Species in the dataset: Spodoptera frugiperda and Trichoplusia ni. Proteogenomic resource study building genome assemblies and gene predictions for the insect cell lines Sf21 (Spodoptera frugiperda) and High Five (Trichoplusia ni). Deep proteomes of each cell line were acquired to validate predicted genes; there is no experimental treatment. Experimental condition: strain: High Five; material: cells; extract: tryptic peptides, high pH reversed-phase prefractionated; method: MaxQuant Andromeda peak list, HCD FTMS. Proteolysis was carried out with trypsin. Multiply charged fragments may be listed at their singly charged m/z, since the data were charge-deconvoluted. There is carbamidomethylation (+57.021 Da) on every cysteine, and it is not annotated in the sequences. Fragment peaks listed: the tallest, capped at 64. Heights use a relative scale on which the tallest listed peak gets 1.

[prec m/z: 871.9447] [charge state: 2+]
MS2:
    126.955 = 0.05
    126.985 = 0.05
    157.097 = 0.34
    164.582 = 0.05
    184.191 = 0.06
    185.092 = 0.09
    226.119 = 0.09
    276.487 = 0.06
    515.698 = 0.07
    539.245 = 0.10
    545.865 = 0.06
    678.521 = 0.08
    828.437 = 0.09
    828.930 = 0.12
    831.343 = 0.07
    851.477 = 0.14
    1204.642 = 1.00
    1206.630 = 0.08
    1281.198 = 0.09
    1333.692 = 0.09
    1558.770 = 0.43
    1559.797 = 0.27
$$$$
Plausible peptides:
  SPPQEPQQPEHVTIR	90%
Error: +0.1 ppm; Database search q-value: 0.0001
Fragment matches:
  1204.642 y10
  1558.770 y13
  157.097 a2
  851.477 y7
  539.245 b5
  185.092 b2
  828.437 y14^2
  1333.692 y11
  226.119 int. PQ